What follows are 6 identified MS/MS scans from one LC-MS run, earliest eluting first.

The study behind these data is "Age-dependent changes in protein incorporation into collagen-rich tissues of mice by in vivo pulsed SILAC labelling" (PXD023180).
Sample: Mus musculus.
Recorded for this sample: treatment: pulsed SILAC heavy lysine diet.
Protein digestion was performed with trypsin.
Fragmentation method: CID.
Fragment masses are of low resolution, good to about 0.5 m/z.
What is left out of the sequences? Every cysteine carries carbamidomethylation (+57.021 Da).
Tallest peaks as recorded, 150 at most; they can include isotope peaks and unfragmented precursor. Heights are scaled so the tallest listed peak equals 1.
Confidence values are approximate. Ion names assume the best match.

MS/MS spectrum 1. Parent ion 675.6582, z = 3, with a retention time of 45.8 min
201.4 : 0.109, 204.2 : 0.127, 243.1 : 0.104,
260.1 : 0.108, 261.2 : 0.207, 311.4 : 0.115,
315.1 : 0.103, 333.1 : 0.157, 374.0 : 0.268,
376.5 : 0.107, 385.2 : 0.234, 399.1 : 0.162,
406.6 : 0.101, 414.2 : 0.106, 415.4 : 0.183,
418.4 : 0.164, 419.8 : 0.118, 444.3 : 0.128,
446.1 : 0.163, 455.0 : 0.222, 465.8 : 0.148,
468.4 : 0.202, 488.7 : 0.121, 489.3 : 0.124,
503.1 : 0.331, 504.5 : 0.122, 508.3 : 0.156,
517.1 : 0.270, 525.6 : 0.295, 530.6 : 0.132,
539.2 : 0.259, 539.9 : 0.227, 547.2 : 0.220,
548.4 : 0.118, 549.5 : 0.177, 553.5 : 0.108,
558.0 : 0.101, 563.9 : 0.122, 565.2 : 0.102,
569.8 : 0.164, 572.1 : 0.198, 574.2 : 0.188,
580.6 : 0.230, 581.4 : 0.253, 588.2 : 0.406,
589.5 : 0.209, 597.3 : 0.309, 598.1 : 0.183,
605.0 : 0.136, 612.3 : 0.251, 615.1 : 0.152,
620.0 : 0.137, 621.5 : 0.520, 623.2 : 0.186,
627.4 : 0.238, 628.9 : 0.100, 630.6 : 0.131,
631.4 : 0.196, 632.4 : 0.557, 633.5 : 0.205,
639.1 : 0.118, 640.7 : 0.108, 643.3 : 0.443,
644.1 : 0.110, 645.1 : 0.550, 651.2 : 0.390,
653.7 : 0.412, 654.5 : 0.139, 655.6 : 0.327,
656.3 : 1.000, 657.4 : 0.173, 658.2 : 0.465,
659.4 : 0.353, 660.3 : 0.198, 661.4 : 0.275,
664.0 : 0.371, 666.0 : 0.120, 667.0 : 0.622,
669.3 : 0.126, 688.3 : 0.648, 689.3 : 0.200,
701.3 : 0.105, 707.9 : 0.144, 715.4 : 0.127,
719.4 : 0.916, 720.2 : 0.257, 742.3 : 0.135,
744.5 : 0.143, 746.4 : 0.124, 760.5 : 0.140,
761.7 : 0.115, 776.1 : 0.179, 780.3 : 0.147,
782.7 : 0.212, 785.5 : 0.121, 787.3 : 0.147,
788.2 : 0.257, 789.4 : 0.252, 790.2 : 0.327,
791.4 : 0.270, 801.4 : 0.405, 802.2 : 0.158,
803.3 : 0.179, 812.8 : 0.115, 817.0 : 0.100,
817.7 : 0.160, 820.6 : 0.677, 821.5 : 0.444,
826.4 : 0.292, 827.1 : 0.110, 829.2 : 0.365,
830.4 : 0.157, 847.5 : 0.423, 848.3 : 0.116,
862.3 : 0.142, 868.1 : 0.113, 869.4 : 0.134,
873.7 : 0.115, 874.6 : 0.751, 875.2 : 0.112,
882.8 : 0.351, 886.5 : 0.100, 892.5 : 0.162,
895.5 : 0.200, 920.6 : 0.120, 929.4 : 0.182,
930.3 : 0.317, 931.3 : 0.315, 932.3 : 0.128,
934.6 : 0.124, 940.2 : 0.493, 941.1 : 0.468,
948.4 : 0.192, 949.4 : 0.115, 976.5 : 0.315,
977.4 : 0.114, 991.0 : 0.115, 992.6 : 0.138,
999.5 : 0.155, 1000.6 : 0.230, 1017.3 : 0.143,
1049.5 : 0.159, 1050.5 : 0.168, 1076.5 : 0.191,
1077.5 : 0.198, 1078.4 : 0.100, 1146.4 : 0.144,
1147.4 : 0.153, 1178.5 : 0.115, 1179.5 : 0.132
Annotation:
y2 +NK	261.2
y4 +EL	503.1
y5 +E	632.4
y6 +S	719.4
y7 +Q	847.5
y8 +T	948.4
y9 +T	1049.5
y13^2	820.6
b3 +REV	385.2
b5 +EE	643.3
b6 +W	829.2
b7 +F	976.5
b8 +T	1077.5
b9 +T	1178.5
b10^2 +Q	653.7
b13^2 +SEE	826.4
b14^2 +L	882.8
b15^2 +N	940.2
y5 iso1	633.5
b5 iso1	644.1
y6 iso1	720.2
b6 iso1	830.4
y8 iso1	949.4
b7 iso1	977.4
b8 iso1	1078.4
Best hit: REVEEWFTTQSEELNK [very high, 99%]
Precursor error: +2.0 ppm; Backbone bonds with an ion: 12 of 15

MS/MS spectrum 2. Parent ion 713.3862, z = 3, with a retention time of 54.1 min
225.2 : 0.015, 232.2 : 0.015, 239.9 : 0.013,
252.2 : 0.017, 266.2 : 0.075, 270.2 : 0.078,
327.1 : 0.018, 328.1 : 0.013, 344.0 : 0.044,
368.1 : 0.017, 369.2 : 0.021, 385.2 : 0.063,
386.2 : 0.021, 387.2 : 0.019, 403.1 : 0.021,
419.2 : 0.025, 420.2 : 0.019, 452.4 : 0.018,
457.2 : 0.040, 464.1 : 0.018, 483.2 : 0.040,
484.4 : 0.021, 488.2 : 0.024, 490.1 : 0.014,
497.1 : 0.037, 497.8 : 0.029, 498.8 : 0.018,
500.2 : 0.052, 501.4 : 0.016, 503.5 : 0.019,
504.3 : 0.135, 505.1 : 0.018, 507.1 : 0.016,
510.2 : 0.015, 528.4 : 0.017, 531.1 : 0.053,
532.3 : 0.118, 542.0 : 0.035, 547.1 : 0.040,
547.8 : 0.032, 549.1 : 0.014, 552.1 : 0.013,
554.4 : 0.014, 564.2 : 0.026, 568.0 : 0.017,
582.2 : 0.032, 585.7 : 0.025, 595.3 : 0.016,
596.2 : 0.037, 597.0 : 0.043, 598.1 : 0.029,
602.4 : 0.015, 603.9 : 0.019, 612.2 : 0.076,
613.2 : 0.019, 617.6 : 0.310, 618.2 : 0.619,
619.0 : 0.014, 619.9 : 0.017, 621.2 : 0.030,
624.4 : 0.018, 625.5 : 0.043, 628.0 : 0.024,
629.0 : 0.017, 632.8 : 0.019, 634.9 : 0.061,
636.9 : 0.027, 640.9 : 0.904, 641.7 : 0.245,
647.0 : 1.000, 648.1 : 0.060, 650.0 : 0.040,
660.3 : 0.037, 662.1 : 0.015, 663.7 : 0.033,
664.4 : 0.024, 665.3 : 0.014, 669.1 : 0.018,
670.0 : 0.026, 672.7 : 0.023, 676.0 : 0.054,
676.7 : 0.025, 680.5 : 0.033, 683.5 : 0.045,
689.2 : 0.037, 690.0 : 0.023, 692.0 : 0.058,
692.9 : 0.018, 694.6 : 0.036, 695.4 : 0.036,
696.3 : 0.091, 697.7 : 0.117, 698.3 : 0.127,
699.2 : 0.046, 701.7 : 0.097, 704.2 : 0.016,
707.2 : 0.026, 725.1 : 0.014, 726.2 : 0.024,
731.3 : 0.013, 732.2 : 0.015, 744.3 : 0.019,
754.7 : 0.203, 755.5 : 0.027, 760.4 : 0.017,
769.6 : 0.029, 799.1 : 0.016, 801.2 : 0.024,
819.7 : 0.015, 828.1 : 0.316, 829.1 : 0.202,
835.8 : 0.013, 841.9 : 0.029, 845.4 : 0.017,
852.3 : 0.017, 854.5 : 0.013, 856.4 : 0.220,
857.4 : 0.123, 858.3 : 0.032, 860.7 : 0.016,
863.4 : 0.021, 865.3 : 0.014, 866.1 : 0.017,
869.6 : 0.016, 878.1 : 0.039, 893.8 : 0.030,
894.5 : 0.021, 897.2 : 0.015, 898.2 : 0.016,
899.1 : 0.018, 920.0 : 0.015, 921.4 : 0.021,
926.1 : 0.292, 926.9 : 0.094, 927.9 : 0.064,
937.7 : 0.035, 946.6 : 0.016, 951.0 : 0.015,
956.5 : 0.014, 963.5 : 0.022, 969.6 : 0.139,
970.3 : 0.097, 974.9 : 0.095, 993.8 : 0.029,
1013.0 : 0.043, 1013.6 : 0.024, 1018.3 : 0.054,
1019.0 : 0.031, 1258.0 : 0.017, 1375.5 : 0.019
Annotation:
y3 +PFR	419.2
y4 +L	532.3
y5 +Q	660.3
y7 +PV	856.4
y12^2	698.3
y13^2 +L	754.7
y14^2 +M[Oxidation]	828.1
y16^2 +PV	926.1
y16^3	617.6
y17^2 +S	969.6
y18^2 +S	1013.0
b4	385.2
y17-H2O^3	640.9
y17^3 or y11^2	647.0
b4 iso1	386.2
y7 iso1	857.4
Best hit: LSSPVM[Oxidation]LTSNVHPVQLPFR [very high, 99%]
Precursor error: +0.6 ppm; Backbone bonds with an ion: 11 of 18

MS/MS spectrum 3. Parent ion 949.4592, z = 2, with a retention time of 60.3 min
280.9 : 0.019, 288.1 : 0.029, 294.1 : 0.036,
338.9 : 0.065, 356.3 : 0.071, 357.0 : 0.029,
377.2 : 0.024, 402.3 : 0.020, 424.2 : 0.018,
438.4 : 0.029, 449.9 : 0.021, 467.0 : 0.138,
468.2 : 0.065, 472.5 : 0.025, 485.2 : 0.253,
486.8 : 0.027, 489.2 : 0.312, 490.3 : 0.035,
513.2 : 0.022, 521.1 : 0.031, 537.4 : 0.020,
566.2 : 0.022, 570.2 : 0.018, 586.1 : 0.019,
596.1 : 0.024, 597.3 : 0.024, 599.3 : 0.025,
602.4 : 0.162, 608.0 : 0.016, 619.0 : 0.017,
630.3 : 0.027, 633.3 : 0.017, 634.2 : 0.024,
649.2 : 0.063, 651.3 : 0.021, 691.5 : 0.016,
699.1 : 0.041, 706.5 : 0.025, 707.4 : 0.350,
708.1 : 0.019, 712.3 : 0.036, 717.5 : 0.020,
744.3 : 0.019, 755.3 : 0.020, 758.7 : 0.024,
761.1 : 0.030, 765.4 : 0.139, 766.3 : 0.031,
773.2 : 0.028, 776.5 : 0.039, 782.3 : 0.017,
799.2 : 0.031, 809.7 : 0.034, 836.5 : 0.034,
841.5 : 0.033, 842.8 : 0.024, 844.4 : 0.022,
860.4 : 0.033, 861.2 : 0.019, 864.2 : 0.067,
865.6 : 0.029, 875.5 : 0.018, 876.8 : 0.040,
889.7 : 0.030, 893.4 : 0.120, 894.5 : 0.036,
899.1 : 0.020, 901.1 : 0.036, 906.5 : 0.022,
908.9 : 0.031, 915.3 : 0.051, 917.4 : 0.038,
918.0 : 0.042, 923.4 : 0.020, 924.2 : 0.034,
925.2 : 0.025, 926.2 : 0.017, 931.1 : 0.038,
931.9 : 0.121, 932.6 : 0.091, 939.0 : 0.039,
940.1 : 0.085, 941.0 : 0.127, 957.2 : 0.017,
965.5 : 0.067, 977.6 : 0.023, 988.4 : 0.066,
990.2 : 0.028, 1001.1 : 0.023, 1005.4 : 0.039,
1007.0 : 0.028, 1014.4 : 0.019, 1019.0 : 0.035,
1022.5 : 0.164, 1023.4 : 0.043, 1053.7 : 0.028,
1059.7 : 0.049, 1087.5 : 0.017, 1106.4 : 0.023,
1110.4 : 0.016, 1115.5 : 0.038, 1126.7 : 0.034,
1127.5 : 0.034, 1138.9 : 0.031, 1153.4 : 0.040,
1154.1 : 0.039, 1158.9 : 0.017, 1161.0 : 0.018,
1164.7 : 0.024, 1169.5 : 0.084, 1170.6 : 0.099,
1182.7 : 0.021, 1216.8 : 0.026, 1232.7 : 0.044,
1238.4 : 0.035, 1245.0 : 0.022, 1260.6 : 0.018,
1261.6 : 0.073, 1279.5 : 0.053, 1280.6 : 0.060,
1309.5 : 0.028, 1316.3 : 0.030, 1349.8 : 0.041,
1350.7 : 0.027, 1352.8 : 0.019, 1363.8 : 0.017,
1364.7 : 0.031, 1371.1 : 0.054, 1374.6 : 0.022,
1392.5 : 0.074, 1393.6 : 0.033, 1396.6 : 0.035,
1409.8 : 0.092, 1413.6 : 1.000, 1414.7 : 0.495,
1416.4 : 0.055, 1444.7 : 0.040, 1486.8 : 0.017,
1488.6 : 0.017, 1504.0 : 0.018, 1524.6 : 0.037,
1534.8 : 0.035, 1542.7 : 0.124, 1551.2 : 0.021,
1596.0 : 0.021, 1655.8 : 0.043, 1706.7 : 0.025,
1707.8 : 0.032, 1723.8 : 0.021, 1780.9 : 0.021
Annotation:
y3 +NLR	402.3
y4 +S	489.2
y5 +I	602.4
y6 +Y	765.4
y7 +Q	893.4
y8 +E	1022.5
y9 +F	1169.5
y11 +PM[Oxidation]	1413.6
y11^2	707.4
y12 +E	1542.7
y13 +L	1655.8
b3 +QNL	356.3
b4 +E	485.2
b11	1409.8
b14 +SNL	1723.8
y7-H2O	875.5
y11-NH3	1396.6
y12-H2O	1524.6
b4-H2O	467.0
b6-NH3	712.3
b8-NH3	988.4
b9-H2O	1115.5
b10-NH3	1279.5
b11-NH3	1392.5
b14-NH3	1706.7
precursor-H2O^2	940.1
y4 iso1	490.3
y6 iso1	766.3
y7 iso1	894.5
y8 iso1	1023.4
b11-NH3 iso1	1393.6
y11 iso1	1414.7
b14-NH3 iso1	1707.8
Best hit: QNLEPM[Oxidation]FEQYISNLR [very high, 99%]
Precursor error: -0.1 ppm; Backbone bonds with an ion: 11 of 14

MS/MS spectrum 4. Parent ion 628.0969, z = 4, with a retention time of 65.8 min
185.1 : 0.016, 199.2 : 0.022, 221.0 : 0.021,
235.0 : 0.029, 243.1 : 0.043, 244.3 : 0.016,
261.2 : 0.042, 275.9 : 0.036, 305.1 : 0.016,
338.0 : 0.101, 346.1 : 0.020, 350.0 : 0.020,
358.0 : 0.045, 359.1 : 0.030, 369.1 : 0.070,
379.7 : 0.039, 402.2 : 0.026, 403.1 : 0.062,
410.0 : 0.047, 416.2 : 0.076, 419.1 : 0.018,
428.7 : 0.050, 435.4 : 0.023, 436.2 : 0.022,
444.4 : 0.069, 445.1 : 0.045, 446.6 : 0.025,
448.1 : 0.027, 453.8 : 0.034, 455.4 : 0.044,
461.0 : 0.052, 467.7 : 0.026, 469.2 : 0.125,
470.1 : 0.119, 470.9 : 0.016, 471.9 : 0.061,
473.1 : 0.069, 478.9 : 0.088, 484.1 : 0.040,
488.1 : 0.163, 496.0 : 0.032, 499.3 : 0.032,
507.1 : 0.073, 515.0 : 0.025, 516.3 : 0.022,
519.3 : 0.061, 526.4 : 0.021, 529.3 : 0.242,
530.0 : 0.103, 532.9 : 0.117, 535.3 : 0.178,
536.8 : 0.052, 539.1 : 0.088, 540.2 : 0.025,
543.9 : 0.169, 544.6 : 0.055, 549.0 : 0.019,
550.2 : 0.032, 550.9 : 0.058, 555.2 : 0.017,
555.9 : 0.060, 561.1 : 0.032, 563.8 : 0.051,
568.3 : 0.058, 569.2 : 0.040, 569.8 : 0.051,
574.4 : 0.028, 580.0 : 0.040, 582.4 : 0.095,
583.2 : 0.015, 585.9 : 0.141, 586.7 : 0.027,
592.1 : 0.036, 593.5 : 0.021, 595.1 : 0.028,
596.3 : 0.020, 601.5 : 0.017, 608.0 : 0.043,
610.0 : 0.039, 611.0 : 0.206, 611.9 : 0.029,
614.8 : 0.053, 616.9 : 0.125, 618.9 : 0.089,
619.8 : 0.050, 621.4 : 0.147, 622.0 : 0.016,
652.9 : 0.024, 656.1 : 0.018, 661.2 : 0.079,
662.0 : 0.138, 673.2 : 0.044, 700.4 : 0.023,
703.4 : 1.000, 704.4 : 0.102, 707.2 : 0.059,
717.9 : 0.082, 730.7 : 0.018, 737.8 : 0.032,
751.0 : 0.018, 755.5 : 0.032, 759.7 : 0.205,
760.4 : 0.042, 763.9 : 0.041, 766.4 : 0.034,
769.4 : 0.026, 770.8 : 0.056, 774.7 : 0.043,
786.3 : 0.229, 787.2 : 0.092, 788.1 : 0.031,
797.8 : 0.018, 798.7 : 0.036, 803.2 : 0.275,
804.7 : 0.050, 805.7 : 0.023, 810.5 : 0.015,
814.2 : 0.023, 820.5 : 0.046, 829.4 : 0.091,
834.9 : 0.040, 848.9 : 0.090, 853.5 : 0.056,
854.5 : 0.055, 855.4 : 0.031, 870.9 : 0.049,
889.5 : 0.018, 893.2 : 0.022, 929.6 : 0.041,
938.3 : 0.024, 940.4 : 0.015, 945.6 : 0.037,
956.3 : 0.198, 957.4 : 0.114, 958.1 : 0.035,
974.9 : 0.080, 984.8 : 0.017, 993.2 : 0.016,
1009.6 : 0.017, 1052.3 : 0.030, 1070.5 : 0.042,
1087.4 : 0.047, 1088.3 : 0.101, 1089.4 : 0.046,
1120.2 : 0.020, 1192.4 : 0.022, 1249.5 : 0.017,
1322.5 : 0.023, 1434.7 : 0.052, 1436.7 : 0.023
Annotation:
y9^2	529.3
y10^2 +L	585.9
y11^2 +A	621.4
y12^2 +Y	703.4
y12^3	469.2
y13^2 +L	759.7
y14^2 +S	803.2
b7-H2O	786.3
b4-H2O or b9-H2O^2	488.1
b13-H2O^2 or y19^3	717.9
b7-H2O iso1	787.2
Best hit: ENDFKGLTSLYALILNNNKLTK [very high, 99%]
Precursor error: -0.1 ppm; Backbone bonds with an ion: 6 of 21

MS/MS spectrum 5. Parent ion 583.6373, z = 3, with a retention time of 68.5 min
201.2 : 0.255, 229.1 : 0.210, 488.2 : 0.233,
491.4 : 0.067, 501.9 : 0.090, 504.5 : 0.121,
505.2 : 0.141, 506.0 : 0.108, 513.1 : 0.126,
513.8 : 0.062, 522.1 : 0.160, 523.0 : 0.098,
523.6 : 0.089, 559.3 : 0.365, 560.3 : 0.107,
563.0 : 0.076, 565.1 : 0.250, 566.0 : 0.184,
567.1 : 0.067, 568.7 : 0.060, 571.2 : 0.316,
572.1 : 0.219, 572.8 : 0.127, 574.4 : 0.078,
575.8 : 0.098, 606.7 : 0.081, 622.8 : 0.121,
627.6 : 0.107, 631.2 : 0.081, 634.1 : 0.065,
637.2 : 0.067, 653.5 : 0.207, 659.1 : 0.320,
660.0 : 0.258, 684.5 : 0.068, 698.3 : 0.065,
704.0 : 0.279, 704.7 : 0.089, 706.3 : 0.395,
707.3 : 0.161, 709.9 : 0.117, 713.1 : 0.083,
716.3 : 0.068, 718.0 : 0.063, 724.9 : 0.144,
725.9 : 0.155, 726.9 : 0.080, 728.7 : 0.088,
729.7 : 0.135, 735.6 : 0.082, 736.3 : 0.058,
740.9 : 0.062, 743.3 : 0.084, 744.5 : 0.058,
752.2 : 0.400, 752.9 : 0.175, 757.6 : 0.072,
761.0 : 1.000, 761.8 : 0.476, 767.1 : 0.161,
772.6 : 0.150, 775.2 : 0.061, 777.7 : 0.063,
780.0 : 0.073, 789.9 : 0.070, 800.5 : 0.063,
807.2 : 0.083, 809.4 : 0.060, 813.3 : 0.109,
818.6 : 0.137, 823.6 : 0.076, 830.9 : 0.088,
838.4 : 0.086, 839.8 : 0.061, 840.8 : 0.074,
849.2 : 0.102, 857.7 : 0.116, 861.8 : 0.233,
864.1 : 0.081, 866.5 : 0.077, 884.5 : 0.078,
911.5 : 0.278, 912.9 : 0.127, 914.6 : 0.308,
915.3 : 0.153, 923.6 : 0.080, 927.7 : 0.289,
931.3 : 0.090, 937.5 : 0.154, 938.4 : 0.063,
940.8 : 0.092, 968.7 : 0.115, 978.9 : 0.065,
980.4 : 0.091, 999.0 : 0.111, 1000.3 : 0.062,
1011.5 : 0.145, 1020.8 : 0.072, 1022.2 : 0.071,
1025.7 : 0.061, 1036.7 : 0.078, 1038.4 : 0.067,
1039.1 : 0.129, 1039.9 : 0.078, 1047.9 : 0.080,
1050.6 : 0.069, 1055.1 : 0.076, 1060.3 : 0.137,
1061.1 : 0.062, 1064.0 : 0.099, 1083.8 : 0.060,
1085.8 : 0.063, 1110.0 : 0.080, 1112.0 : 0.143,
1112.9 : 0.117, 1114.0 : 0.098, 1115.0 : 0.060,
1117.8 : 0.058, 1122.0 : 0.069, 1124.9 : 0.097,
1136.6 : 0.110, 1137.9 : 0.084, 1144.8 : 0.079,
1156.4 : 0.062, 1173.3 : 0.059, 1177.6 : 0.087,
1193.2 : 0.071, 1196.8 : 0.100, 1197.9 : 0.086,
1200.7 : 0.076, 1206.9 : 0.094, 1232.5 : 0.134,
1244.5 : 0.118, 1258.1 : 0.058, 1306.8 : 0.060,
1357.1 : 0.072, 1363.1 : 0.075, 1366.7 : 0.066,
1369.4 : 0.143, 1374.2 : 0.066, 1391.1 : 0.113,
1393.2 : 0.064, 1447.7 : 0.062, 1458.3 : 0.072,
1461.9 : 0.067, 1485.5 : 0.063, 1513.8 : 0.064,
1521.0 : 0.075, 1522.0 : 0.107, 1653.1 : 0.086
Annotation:
y4	488.2
y5 +A	559.3
y6 +F	706.3
y11^2	653.5
y12^2 +T	704.0
y13^2 +N	761.0
b2 +DL	229.1
b9^2	522.1
b11^2 +FA	631.2
a2	201.2
y10-H2O^2 or y10-NH3^2	571.2
y5 iso1	560.3
y6 iso1	707.3
Best hit: DLNTFLHTTFADVVR [very high, 99%]
Precursor error: +0.4 ppm; Backbone bonds with an ion: 6 of 14

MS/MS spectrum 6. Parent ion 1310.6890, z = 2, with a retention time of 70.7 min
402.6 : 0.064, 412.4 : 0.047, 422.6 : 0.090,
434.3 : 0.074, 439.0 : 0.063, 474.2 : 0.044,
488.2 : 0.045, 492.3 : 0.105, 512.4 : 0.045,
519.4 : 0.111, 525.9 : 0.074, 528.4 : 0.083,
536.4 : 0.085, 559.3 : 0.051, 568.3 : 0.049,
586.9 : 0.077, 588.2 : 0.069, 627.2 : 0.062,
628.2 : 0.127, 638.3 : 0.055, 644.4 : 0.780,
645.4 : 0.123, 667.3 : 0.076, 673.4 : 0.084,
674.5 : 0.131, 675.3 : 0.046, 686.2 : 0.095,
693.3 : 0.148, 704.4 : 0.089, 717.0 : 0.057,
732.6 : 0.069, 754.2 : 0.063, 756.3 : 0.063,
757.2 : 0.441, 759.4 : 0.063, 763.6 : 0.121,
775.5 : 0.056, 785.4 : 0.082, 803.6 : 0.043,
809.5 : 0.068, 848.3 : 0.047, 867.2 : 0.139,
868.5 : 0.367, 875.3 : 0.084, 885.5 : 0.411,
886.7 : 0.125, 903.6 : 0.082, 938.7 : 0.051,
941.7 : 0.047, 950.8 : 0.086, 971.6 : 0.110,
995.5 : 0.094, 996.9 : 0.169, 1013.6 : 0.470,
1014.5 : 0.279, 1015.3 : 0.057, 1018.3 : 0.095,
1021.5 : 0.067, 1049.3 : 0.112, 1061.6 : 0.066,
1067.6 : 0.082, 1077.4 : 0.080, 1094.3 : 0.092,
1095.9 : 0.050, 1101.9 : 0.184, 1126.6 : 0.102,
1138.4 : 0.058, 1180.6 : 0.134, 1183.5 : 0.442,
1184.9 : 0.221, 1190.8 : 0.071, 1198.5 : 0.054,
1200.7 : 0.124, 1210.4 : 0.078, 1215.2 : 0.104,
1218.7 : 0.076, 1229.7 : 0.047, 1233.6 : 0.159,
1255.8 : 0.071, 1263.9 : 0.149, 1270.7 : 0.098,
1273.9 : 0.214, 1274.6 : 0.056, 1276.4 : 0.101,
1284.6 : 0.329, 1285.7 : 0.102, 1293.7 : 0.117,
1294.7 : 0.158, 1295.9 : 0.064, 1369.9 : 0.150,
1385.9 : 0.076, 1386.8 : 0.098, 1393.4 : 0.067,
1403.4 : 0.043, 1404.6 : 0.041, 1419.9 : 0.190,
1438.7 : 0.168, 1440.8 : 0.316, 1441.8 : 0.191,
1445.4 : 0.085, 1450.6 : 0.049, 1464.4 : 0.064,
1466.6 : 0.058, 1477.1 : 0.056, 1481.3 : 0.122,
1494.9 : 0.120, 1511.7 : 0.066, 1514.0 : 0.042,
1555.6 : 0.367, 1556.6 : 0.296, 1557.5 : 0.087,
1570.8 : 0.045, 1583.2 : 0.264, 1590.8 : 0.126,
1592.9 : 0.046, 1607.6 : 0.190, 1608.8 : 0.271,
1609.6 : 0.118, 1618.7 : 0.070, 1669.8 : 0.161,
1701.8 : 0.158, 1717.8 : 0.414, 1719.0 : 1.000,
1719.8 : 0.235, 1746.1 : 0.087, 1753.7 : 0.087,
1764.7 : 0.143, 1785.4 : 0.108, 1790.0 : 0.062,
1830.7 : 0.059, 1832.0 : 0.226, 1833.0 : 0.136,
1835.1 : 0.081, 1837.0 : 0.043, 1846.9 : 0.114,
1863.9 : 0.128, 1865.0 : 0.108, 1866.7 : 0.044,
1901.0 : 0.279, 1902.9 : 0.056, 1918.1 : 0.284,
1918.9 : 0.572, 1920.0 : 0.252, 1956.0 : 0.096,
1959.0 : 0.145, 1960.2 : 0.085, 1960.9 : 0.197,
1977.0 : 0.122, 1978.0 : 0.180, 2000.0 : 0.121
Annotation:
y6	644.4
y7 +L	757.2
y8 +Q	885.5
y9 +Q	1013.6
y10 +I	1126.6
y11 +G	1183.5
y13 +EQ	1440.8
y15 +YN	1717.8
y17 +SI	1918.1
b9	903.6
b11 +YN	1180.6
b15	1607.6
b17 +QQ	1863.9
b18 +L	1977.0
y6-NH3	627.2
y8-NH3	868.5
y9-H2O	995.5
y12-NH3	1294.7
y17-NH3	1901.0
y18-NH3	2000.0
b15-NH3	1590.8
b17-NH3	1846.9
b18-H2O	1959.0
y6 iso1	645.4
y9 iso1	1014.5
y13 iso1	1441.8
b17 iso1	1865.0
b18-H2O iso1	1960.2
b18 iso1	1978.0
Best hit: GSQAFLVSIYNEQGIQQLGLELGR [high, 90%]
Precursor error: -0.8 ppm; Backbone bonds with an ion: 9 of 23